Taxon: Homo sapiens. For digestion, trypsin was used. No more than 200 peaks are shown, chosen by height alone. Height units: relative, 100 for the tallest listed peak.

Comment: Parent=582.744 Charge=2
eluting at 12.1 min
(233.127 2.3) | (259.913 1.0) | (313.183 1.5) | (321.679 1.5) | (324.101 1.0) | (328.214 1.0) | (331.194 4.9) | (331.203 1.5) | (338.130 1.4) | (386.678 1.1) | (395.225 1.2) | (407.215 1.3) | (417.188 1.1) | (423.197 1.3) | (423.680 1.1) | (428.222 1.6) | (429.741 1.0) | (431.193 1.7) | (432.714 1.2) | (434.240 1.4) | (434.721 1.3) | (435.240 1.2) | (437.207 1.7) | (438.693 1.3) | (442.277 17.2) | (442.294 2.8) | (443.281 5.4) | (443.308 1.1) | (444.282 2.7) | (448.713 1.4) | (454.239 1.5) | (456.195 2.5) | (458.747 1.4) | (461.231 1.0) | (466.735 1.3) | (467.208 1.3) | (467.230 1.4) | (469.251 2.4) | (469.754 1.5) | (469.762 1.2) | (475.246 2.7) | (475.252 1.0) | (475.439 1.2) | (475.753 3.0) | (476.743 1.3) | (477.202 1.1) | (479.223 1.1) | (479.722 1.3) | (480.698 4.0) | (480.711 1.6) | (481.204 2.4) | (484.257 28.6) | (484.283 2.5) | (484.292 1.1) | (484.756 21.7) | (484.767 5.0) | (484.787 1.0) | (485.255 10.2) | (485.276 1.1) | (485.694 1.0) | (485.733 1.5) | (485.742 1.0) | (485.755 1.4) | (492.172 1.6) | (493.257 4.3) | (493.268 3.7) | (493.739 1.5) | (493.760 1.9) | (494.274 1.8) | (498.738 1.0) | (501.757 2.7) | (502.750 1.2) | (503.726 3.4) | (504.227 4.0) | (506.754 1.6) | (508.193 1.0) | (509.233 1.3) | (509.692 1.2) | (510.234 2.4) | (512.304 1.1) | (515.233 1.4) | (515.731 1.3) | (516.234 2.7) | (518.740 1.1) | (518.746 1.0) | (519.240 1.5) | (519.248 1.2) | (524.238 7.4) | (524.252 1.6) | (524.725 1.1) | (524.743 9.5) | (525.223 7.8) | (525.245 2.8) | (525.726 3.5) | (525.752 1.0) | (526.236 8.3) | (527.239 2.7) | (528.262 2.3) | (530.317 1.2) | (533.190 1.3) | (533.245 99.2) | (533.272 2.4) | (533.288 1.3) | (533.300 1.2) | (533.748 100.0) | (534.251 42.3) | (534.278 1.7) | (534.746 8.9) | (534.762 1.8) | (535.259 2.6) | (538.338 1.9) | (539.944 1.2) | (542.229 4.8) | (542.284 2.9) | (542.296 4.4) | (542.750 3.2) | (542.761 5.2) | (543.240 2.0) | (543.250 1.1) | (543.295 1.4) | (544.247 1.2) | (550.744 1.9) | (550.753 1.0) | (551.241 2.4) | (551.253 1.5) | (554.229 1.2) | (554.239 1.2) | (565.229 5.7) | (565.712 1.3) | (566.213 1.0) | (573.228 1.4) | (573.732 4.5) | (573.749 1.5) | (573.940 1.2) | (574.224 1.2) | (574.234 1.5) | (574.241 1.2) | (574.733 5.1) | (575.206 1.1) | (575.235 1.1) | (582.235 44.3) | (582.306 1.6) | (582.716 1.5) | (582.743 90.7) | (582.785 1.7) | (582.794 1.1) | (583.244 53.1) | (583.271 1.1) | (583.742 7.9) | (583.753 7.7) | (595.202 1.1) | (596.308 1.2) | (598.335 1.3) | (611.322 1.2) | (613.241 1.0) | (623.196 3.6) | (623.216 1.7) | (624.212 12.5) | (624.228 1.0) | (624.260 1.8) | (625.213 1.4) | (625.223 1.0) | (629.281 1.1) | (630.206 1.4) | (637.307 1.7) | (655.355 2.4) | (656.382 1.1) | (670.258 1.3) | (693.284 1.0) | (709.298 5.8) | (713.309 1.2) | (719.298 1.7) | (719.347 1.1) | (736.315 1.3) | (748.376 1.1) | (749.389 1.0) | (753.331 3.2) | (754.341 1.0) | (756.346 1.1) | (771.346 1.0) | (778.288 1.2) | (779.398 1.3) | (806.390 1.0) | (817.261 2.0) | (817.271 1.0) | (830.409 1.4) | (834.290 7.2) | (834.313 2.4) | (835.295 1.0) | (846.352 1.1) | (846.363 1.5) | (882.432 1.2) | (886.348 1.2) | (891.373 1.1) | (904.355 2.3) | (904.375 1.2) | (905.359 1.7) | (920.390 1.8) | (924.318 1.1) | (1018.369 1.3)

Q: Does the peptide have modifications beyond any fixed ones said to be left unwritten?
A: Yes, this peptide carries phosphorylation on S5.

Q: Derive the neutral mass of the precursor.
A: Subtract 1.00728 from the m/z and multiply the result by 2: 1163.473 Da.

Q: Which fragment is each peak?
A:
y3-H2O	313.183
y3	331.194
b8-H3PO4^2	417.188
y7^2	423.680
y4-NH3	428.222
b4	456.195
y8^2	480.698
y8^2 iso1	481.204
b9^2	509.692
b5-H3PO4	525.223
prec-H3PO4^2	533.748
prec-H3PO4^2 iso1	534.251
y5	542.296
y9^2	554.229
prec-H2O^2	573.732
prec-NH3^2	574.224
prec^2	582.743
prec^2 iso1	583.244
prec^2 iso2	583.742
a5	595.202
y6-H3PO4	611.322
b5	623.196
y6	709.298
b7-H3PO4	736.315
y7-H3PO4	748.376
b7-NH3	817.261
b7	834.290
b7 iso1	835.295
y7	846.363
b9-H3PO4	920.390
b9	1018.369

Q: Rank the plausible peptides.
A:
#1 GFNHS[Phospho]PNPSK (very strong)

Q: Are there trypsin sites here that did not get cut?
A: Missed sites: 0.